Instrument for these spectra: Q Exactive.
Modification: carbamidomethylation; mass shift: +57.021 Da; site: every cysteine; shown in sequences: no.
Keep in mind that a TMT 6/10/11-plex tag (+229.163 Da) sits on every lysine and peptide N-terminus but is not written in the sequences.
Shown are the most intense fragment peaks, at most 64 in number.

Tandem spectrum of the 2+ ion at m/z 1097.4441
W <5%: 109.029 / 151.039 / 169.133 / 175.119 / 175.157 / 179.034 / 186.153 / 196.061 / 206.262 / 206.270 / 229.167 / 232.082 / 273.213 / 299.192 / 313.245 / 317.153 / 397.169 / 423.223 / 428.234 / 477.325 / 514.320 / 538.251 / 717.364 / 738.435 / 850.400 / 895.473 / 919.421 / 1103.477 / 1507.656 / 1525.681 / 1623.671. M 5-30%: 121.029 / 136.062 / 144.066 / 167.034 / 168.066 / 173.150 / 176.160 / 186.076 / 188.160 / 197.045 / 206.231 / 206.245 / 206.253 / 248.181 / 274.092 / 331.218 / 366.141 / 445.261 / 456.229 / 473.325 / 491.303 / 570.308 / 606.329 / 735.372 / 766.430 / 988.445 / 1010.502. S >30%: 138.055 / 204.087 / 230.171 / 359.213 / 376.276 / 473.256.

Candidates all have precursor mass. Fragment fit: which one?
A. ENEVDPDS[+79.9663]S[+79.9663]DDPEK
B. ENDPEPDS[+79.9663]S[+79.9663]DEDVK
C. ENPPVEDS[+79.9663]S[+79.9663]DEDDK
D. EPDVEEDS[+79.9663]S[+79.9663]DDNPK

C, that is, ENPPVEDS[+79.9663]S[+79.9663]DEDDK.

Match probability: 99%
Assignments:
230.171 → cleaved tag
331.218 → a1
359.213 → b1
376.276 → y1
423.223 → PPVE internal
445.261 → a2
456.229 → b2-NH3
473.256 → b2
491.303 → y2
538.251 → PPVED internal
570.308 → b3
606.329 → y3
717.364 → y4-H2O
735.372 → y4
738.435 → a5
766.430 → b5
850.400 → y5
895.473 → b6
919.421 → y6-H3PO4
1010.502 → b7
1623.671 → y12-H3PO4